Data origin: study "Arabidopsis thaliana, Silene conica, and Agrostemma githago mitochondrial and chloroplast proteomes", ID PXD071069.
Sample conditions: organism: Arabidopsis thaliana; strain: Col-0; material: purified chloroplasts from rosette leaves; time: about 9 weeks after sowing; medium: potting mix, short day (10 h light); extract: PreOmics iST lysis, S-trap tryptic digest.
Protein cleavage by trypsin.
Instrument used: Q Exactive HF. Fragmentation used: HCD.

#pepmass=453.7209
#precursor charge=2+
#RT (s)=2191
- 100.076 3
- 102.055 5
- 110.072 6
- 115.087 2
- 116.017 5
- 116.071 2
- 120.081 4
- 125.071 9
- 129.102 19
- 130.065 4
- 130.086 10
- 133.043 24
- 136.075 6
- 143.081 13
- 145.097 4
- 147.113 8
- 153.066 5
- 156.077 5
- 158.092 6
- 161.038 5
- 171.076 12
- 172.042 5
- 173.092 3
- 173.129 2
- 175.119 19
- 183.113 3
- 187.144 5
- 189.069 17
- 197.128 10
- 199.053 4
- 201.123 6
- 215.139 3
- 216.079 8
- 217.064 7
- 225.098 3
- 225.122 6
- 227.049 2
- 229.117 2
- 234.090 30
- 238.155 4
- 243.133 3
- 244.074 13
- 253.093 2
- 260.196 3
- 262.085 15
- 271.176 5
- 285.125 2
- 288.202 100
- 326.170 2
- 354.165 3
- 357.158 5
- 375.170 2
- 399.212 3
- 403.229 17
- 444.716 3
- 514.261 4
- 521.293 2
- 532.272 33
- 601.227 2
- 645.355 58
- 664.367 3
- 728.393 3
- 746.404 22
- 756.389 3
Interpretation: C(+57.02)TLEDLR, 99%
Precursor mass error: -0.5 ppm
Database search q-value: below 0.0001
Order not fixed by the main ion series: none
Labelled peaks: 102.055 -> imm E; 133.043 -> a1+; 158.092 -> y1-NH3+; 175.119 -> y1+; 187.144 -> internal TL-CO; 197.128 -> internal TL-H2O; 201.123 -> internal DL-CO; 215.139 -> internal TL; 225.122 -> internal LE-H2O; 229.117 -> internal DL; 234.090 -> a2+; 243.133 -> internal LE; 244.074 -> b2-H2O+; 262.085 -> b2+; 271.176 -> y2-NH3+; 288.202 -> y2+; 357.158 -> b3-H2O+; 375.170 -> b3+; 403.229 -> y3+; 444.716 -> prec-H2O++; 514.261 -> y4-H2O+; 532.272 -> y4+; 601.227 -> b5-H2O+; 645.355 -> y5+; 728.393 -> y6-H2O+; 746.404 -> y6+